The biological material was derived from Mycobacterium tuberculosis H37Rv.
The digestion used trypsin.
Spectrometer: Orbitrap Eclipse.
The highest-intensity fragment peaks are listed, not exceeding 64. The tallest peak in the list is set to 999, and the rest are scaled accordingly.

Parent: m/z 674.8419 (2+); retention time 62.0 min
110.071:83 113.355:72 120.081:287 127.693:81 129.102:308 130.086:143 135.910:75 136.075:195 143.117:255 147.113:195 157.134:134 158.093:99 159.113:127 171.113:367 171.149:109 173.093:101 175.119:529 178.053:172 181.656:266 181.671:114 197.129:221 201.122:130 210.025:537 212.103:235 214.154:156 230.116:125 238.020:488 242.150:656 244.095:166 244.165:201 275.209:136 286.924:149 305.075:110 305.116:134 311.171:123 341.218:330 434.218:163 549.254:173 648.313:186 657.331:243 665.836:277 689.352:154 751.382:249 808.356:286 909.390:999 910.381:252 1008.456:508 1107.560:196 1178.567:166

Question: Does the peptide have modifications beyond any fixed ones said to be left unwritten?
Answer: Yes, it has carbamidomethylation on C7 and carbamidomethylation on C10.

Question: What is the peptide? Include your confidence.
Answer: VAAVVTC[Carbamidomethyl]VDC[Carbamidomethyl]VR, 99%

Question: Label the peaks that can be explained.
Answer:
m/z 175.119: y(1) +R
m/z 434.218: y(3) +C[Carbamidomethyl]V
m/z 648.313: y(5) +VD
m/z 909.390: y(7) +TC[Carbamidomethyl]
m/z 1008.456: y(8) +V
m/z 1178.567: y(10) +AV
m/z 171.113: b(2) +VA
m/z 242.150: b(3) +A
m/z 341.218: b(4) +V
m/z 158.093: y(1)-NH3
m/z 143.117: a(2)
m/z 214.154: a(3)
m/z 665.836: p-H2O(2+)
m/z 201.122: VT internal

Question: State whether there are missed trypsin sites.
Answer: Zero missed sites.